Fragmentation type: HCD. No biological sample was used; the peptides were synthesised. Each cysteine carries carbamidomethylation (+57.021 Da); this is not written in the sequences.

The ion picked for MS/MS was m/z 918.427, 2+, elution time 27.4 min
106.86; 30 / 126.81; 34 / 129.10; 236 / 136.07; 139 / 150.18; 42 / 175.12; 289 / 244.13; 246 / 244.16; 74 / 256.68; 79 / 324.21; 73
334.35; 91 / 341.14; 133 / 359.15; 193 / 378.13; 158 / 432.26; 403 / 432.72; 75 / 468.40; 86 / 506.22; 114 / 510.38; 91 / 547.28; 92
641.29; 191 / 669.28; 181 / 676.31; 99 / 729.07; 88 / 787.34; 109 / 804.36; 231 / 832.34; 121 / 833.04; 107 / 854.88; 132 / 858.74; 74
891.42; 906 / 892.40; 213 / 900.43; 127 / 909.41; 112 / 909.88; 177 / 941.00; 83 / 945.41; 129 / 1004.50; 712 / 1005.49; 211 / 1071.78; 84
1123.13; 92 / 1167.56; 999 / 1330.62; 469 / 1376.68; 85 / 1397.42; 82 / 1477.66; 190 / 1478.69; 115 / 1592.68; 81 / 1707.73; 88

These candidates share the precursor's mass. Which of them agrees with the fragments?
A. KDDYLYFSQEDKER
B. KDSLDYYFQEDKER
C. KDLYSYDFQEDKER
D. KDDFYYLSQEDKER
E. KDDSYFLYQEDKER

(D)
Count of matched b and y ions: 7 for A, 5 for B, 5 for C, 13 for D and 6 for E.

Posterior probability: 99%
Peaks accounted for:
- 136.07: imm(Y)
- 175.12: y1
- 244.13: b2
- 341.14: b3-18
- 359.15: b3
- 378.13: internal-DDF
- 432.26: y3
- 506.22: b4
- 547.28: y4
- 641.29: a5
- 669.28: b5
- 676.31: y5
- 787.34: y6-17
- 804.36: y6
- 832.34: b6
- 891.42: y7
- 909.41: precursor-18^2+
- 945.41: b7
- 1004.50: y8
- 1167.56: y9
- 1330.62: y10
- 1477.66: y11
- 1592.68: y12
- 1707.73: y13